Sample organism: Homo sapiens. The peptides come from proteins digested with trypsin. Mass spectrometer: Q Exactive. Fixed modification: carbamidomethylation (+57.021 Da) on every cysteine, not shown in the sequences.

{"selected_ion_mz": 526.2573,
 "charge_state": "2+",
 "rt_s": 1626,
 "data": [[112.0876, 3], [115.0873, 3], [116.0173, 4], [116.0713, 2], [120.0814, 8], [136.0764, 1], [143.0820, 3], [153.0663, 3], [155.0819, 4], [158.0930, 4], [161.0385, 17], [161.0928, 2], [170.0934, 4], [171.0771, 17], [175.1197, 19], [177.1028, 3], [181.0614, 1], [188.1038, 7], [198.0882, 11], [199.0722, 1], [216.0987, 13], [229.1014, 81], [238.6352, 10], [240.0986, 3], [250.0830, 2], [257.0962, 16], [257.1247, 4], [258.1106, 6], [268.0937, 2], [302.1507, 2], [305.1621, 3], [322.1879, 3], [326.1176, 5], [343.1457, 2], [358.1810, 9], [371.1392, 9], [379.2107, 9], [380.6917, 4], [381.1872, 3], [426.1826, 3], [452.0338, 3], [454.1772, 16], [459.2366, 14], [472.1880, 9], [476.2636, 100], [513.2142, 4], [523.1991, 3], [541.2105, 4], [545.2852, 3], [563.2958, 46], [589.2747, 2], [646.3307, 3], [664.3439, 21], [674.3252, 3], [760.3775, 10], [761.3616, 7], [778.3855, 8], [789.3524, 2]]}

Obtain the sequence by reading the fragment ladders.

With a charge of 2+, the precursor at m/z 526.2573 amounts to 1050.500 Da as a neutral molecule.

For the y series, read from the C-terminus and start from water plus a proton (19.018):
y1 175.1197: +156.1019 = R
y2 322.1879: +147.0682 = F
y3 379.2107: +57.0228 = G
y4 476.2636: +97.0529 = P
y5 563.2958: +87.0322 = S
y6 664.3439: +101.0481 = T
y7 778.3855: +114.0416 = N
Step from the last y ion to MH+: 273.12 = tentatively C(+57.02) + L/I, or S + W, order unknown

Partial sequence: [273.12]NTSPGFR.

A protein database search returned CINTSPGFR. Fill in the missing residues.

Gap 273.12 -> C[Carbamidomethyl]I (273.115)
Whole peptide: calculated 1050.492 Da, measured 1050.500.

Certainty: 99%
Assigned peaks: R-NH3 immonium 112.09, F immonium 120.08, internal-PG 155.08, y1-NH3 158.09, y1 175.12, internal-NT-CO 188.10, internal-NT-H2O 198.09, internal-NT 216.10, y4(2+) 238.64, internal-PGF 302.15, y2-NH3 305.16, y2 322.19, b3-NH3 371.14, y3 379.21, y7-H2O(2+) 380.69, y7-NH3(2+) 381.19, y4-NH3 459.24, b4-NH3 472.19, y4 476.26, y5-H2O 545.29, y5 563.30, y6-H2O 646.33, y6 664.34, y7-H2O 760.38, y7-NH3 761.36, y7 778.39